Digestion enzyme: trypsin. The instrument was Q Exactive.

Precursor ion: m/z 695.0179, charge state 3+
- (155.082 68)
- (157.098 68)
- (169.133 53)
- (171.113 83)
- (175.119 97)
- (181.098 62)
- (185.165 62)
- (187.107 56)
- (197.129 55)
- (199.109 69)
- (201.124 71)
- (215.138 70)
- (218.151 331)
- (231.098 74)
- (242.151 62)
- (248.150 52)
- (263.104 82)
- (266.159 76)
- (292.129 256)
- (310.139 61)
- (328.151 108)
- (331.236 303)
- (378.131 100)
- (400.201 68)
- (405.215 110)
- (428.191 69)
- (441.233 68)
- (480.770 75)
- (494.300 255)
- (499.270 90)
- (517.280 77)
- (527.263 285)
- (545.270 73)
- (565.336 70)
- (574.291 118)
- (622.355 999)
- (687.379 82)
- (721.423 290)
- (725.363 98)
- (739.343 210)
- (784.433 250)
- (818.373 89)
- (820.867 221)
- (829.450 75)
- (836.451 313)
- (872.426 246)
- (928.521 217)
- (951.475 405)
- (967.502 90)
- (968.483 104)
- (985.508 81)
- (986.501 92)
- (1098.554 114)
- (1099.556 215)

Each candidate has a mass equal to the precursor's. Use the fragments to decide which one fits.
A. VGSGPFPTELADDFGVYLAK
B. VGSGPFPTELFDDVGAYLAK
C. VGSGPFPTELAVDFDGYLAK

Choice B, VGSGPFPTELFDDVGAYLAK. For the b and y ions, the match counts are 8 for A, 13 for B and 8 for C.

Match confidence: high, 99%
Peak identities:
- 155.082: int(GP)
- 157.098: b2
- 171.113: int(PT-CO)
- 181.098: int(PT-H2O)
- 199.109: int(PT)
- 201.124: y2-NH3
- 218.151: y2
- 231.098: int(TE)
- 263.104: int(FD)
- 292.129: int(GAY)
- 310.139: int(PTE-H2O)
- 328.151: int(PTE)
- 331.236: y3
- 378.131: int(FDD)
- 405.215: int(GAYL)
- 441.233: int(PTEL)
- 494.300: y4
- 517.280: a6
- 527.263: b6-H2O
- 545.270: b6
- 565.336: y5
- 622.355: y6
- 721.423: y7
- 725.363: b8-H2O
- 836.451: y8
- 872.426: b9
- 951.475: y9
- 967.502: b10-H2O
- 985.508: b10
- 1098.554: y10